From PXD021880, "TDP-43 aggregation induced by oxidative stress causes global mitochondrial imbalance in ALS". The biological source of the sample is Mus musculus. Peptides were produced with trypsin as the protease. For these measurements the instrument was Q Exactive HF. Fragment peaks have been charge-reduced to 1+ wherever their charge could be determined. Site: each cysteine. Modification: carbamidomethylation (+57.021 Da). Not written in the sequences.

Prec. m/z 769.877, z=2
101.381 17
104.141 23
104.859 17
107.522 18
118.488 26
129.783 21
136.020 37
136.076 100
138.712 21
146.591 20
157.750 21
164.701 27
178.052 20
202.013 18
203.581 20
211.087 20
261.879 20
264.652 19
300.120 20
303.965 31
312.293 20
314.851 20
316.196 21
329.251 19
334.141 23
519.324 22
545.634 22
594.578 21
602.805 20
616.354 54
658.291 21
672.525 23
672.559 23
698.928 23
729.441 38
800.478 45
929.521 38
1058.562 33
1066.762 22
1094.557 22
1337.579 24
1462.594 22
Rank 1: ETSYEEALANQRK, probability 0.90
PTMs: none | Molecular formula: C64H103N19O25 | Share of listed intensity explained: 32% | Backbone bonds with an ion: 5 of 12 | Protein match: Ribosome-binding protein 1 (Rrbp1, Q99PL5) | Species: Mus musculus | Order not fixed by the main ion series: E1-Y4, A9-K13
Peak identities: 616.354 = y5, 729.441 = y6, 800.478 = y7, 929.521 = y8, 1058.562 = y9, 602.805 = y10-NH3++, 300.120 = b3-H2O, 136.076 = immonium Y